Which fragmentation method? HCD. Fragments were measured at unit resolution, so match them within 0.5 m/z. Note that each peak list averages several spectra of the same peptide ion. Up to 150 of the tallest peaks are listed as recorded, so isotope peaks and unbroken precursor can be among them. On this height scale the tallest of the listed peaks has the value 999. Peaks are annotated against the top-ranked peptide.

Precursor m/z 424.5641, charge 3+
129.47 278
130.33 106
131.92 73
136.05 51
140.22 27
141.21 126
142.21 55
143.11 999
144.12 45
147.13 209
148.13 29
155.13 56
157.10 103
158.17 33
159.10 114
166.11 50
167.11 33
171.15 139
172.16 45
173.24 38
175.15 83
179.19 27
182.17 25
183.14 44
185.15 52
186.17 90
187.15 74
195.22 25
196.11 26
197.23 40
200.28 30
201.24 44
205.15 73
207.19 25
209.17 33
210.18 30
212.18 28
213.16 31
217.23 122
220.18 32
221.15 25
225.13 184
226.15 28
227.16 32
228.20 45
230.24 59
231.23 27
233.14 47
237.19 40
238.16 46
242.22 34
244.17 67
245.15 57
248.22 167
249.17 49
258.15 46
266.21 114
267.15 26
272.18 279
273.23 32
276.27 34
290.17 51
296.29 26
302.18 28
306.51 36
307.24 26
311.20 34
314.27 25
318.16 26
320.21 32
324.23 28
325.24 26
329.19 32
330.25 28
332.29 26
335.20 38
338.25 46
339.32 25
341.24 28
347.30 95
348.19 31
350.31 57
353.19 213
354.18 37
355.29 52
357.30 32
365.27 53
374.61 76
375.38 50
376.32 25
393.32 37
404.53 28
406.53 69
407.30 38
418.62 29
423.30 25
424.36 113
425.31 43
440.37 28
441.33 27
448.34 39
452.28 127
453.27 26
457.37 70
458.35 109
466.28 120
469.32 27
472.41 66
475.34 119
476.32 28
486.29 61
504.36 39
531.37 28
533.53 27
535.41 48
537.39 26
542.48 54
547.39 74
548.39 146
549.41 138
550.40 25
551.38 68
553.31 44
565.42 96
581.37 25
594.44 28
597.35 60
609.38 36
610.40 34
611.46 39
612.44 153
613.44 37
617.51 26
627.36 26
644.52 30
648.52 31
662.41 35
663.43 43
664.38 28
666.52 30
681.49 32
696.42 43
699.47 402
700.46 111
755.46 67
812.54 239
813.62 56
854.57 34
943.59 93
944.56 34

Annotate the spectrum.
  147.13 y1 +K
  248.22 y2 +T
  347.30 y3 +V
  475.34 y4 +Q
  612.44 y5 +H
  699.47 y6 +S
  812.54 y7 +L
  943.59 y8 +M
  171.15 b2 +AV
  228.20 b3 +G
  458.35 y4-NH3
  143.11 a2
  476.32 y4 isotope
  613.44 y5 isotope
  700.46 y6 isotope
  813.62 y7 isotope
  944.56 y8 isotope

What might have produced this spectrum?
AVGTMLSHQVTK (prob. 99%)

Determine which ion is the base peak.
It is a2 at m/z 143.11: the first 2 residues (AV), charge 1+, minus CO.

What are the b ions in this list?
b2 and b3.

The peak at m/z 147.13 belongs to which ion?
The ion y1 gives the peak at m/z 147.13; it corresponds to the last residue (K), charge 1+.

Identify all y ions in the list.
y1, y2, y3, y4, y5, y6, y7 and y8.